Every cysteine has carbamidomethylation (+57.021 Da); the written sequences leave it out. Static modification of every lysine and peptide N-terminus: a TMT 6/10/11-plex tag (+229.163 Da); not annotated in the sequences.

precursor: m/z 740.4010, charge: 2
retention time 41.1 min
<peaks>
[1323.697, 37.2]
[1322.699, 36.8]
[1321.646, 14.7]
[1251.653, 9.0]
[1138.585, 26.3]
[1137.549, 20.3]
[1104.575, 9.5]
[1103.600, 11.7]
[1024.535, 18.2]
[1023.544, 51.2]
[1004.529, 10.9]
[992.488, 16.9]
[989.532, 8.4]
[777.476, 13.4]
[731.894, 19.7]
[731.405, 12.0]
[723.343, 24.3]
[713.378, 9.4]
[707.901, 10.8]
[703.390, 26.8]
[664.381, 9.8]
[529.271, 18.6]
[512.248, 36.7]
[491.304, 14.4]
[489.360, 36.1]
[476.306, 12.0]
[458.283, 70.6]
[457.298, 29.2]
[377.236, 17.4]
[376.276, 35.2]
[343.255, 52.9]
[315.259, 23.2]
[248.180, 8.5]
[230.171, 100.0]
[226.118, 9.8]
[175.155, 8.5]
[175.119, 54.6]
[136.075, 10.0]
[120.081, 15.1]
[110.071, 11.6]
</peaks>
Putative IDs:
1. LNPQNAFFSGR | 0.90
PTMs: only the fixed ones | Chemical formula: C64[13C]4H103N18[15N]O18 | Explained intensity: 33% | Bond coverage: 3 of 10 | From protein: Peroxisomal multifunctional enzyme type 2 (Hsd17b4, P97852) | Protein positions: 702-712
Matched peaks: cleaved tag 230.171 | y1 175.119 | b1 343.255 | b2 457.298 | a1 315.259 | y10 1137.549 | precursor-NH3^2 731.894 | F immonium 120.081

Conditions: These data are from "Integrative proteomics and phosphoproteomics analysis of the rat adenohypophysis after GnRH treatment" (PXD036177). Organism of origin: Rattus norvegicus. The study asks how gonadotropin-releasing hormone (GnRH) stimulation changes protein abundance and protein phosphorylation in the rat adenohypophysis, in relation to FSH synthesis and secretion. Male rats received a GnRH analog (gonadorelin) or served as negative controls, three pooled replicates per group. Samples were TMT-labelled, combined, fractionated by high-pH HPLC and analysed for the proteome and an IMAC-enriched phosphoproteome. The sample: material: adenohypophysis; multiplexed conditions: negative control and GnRH (gonadorelin) treated. Protease: trypsin. The spectra come from Q Exactive HF, and fragmentation was by HCD.